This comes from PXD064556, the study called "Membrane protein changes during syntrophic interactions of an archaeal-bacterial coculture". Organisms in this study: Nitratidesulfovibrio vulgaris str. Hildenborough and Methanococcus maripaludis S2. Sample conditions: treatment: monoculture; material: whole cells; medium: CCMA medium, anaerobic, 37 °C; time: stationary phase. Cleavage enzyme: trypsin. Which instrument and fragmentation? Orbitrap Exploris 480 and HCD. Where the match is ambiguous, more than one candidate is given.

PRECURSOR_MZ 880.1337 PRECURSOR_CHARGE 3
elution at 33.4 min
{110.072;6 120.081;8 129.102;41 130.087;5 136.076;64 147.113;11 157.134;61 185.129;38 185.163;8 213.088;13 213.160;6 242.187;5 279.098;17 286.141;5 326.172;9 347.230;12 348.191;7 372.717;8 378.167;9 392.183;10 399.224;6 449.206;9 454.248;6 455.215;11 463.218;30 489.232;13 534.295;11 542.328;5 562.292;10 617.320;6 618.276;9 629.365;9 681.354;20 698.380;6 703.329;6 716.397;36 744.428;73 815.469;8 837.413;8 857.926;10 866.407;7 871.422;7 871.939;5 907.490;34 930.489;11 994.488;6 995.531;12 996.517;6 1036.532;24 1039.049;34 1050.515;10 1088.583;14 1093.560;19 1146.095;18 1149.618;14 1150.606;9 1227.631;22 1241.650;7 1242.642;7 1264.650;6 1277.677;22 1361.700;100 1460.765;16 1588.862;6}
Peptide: ALYDVSSSNLKVPDIEYPNSVSIK (confidence 99%)
PTMs: none | Theoretical neutral mass: 2637.3538 Da | Matched intensity: 79% | Protein match: DNA polymerase sliding clamp (pcn, Q6LWJ8)
Ions assigned:
{110.072;6[unassigned] 120.081;8[unassigned] 129.102;41[y1-H2O+] 130.087;5[y1-NH3+] 136.076;64[imm(Y)] 147.113;11[y1+] 157.134;61[a2+] 185.129;38[b2+] 185.163;8[unassigned] 213.088;13[int. PD] 213.160;6[unassigned] 242.187;5[y2-H2O+] 279.098;17[int. YD] 286.141;5[unassigned] 326.172;9[int. PDI] 347.230;12[y3+] 348.191;7[b3+] 372.717;8[y7++] 378.167;9[int. YDV] 392.183;10[int. LYD] 399.224;6[unassigned] 449.206;9[unassigned] 454.248;6[y8++] 455.215;11[int. PDIE] 463.218;30[b4+] 489.232;13[unassigned] 534.295;11[a5+] 542.328;5[unassigned] 562.292;10[b5+] 617.320;6[unassigned] 618.276;9[int. PDIEY] 629.365;9[y6-H2O+] 681.354;20[y12++] 698.380;6[unassigned] 703.329;6[unassigned] 716.397;36[unassigned] 744.428;73[y7+] 815.469;8[unassigned] 837.413;8[unassigned] 857.926;10[b16-NH3++] 866.407;7[unassigned] 871.422;7[unassigned] 871.939;5[unassigned] 907.490;34[y8+] 930.489;11[unassigned] 994.488;6[unassigned] 995.531;12[y18++] 996.517;6[unassigned] 1036.532;24[y9+] 1039.049;34[y19++] 1050.515;10[b10+] 1088.583;14[y20++] 1093.560;19[unassigned] 1146.095;18[y21++] 1149.618;14[y10+] 1150.606;9[unassigned] 1227.631;22[y22++] 1241.650;7[unassigned] 1242.642;7[unassigned] 1264.650;6[y11+] 1277.677;22[b12+] 1361.700;100[y12+] 1460.765;16[y13+] 1588.862;6[y14+]}